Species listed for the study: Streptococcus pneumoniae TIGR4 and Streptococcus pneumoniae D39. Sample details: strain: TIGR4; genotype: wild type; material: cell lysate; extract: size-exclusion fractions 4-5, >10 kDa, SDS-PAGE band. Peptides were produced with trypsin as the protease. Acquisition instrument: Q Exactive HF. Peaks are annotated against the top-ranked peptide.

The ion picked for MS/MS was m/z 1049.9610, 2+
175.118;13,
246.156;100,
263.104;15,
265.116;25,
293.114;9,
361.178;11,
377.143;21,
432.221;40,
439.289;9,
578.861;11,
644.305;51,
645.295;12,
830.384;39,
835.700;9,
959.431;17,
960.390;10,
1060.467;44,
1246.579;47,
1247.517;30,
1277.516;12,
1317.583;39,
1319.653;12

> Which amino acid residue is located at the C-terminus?
Arginine, written R.

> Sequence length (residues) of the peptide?
A total of 17 residues.

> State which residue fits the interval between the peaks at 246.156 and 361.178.
gap=115.022; residue=aspartate (D); residue mass=115.027

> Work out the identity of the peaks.
y1 +R 175.118 | y2 +A 246.156 | y3 +D 361.178 | y4 +A 432.221 | y6 +PD 644.305 | y7 +W 830.384 | y8 +E 959.431 | y9 +T 1060.467 | y11 +AW 1317.583 | b2 +EY 293.114 | a2 265.116 | FD internal 263.104

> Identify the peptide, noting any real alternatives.
EYFDNLAWTEWPDADAR
Reliability: confident

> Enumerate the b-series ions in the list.
b2.

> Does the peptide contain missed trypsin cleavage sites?
No missed sites.

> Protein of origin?
4-alpha-glucanotransferase (malQ, P0A3Q0, Streptococcus pneumoniae), residues 150 to 166.

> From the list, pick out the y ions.
y1, y2, y3, y4, y6, y7, y8, y9 and y11.